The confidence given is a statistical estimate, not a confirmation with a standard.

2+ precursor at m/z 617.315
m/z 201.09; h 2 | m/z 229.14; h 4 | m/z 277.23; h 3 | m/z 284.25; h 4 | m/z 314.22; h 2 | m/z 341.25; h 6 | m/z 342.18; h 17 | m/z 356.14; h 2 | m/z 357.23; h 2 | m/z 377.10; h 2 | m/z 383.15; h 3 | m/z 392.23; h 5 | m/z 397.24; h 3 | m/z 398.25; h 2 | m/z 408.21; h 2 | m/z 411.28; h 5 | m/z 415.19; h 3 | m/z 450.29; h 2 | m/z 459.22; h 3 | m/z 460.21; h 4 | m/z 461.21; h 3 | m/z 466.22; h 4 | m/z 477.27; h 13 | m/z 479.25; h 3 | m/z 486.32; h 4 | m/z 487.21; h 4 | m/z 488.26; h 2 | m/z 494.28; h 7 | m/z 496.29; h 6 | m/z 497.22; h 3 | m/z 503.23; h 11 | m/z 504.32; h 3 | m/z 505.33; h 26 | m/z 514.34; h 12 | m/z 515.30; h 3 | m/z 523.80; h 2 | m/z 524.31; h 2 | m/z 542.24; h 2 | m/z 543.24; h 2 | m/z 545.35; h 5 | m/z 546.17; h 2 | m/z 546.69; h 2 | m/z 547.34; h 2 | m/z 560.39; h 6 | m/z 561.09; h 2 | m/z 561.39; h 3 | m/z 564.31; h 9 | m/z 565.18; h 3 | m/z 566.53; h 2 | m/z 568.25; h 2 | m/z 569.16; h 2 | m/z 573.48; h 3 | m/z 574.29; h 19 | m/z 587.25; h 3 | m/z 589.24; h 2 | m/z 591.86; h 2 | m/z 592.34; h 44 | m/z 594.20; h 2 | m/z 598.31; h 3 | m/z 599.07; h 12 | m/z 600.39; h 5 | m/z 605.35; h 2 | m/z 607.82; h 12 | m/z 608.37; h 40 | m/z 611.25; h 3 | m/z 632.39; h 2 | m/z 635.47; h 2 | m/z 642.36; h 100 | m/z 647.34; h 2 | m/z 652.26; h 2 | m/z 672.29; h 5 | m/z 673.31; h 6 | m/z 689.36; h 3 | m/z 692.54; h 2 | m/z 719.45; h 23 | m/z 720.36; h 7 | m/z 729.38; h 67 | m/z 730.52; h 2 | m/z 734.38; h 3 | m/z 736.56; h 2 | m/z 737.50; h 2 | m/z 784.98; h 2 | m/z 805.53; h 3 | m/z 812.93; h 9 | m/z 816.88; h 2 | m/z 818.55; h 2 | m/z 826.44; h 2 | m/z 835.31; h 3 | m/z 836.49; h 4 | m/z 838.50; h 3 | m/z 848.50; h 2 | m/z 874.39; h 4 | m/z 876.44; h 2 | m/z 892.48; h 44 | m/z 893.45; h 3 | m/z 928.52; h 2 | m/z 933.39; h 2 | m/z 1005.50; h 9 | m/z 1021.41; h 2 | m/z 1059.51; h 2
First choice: LDIYSPPAAMR
Match confidence: firm
Modifications: none; Molecular formula: C55H88N14O16S; Matched intensity: 60%; Cleavages seen: 7 of 10; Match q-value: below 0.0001; Taxon: Prymnesium parvum; Measured neutral mass: 1232.615 Da; Stretches of unproven order: L1-D2, P7-A9
Peak labels: 545.35 = y5; 642.36 = y6 +P; 729.38 = y7 +S; 892.48 = y8 +Y; 1005.50 = y9 +I; 503.23 = y9^2; 229.14 = b2 +LD; 342.18 = b3 +I; 505.33 = b4 +Y; 592.34 = b5 +S; 689.36 = b6 +P; 928.52 = b9 +PAA; 1059.51 = b10 +M; 574.29 = b5-18; 201.09 = a2; 477.27 = a4; 564.31 = a5; 608.37 = precursor-18^2; 546.17 = y5 13C; 730.52 = y7 13C; 893.45 = y8 13C

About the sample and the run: The sample comes from Prymnesium parvum. The protease used was trypsin. The peptide ions were fragmented by CID; the mass spectrometer was Orbitrap Fusion. Low-resolution MS/MS; allow 0.5 m/z on fragment masses.